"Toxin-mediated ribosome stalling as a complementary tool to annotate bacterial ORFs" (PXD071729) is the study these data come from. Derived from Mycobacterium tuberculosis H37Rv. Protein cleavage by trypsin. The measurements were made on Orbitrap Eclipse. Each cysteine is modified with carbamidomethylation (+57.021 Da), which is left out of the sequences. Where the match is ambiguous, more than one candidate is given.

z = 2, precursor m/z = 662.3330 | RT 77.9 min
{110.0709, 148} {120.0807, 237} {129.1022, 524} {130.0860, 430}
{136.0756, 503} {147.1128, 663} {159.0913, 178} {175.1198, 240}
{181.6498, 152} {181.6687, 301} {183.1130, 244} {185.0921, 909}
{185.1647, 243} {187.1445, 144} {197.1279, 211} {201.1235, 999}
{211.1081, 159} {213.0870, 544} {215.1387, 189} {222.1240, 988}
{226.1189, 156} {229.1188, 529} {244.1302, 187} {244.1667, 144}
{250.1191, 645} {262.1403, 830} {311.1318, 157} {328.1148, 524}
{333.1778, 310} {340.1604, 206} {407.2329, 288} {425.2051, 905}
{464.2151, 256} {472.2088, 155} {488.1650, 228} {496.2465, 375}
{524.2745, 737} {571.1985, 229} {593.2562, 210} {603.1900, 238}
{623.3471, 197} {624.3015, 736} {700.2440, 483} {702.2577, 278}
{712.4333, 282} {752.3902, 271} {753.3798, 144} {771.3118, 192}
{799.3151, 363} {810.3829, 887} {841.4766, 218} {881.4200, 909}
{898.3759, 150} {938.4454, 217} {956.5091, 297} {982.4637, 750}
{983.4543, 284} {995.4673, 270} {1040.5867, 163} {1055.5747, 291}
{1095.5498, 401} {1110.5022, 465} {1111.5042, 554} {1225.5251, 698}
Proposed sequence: EVLTAWGAYGEK
Conf.: 99%
Close rivals: n/a
Modifications: none
Precursor mass error: +0.6 ppm
Explained intensity: 34%
Bonds covered: 8 of 11
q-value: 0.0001
Taxon: Mycobacterium tuberculosis
Residues the ladder does not order: E1-V2, G7-A8, G10-E11
Identified fragments: [(201.1235, "a2"), (881.4200, "y8"), (810.3829, "y7"), (982.4637, "y9"), (624.3015, "y6"), (147.1128, "y1"), (229.1188, "b2"), (129.1022, "y1-H2O"), (136.0756, "Y immonium"), (130.0860, "y1-NH3"), (1095.5498, "y10"), (496.2465, "y4"), (333.1778, "y3"), (159.0913, "W immonium"), (211.1081, "b2-H2O")]